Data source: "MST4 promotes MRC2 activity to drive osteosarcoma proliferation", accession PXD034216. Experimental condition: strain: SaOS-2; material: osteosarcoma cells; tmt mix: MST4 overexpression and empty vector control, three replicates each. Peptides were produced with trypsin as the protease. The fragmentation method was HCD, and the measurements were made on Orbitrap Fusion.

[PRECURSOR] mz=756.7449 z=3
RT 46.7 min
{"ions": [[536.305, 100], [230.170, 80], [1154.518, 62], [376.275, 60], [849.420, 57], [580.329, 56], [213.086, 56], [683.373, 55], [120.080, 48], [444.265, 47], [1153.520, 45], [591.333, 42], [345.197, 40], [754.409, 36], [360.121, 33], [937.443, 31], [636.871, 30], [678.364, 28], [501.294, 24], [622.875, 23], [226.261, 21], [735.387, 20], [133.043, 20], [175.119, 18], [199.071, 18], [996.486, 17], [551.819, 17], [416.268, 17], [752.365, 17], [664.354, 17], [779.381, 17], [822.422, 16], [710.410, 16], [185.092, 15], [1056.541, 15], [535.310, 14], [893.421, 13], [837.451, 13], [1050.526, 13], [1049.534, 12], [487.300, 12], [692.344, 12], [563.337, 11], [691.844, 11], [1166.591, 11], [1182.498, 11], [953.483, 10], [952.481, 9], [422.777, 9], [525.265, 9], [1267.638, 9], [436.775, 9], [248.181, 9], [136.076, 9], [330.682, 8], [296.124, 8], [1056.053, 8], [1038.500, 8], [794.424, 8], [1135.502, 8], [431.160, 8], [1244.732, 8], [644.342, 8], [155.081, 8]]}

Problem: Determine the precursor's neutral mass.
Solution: 2267.213 Da, i.e. (m/z − 1.00728) × 3.

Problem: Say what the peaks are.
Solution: 230.170 cleaved tag; 849.420 y8; 580.329 b7++; 120.080 F immonium; 636.871 b8++; 501.294 b5++; 175.119 y1; 996.486 y9; 551.819 b6++; 752.365 y7; 710.410 b9++; 1166.591 y11; 1267.638 y12; 436.775 b4++

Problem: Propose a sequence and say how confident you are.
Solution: [TMT6plex]-K[TMT6plex]GPMETGLFPGSNATFR
How sure: 0.99

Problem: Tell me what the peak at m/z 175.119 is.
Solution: The peak at m/z 175.119 is y1: the last residue (R), charge 1+.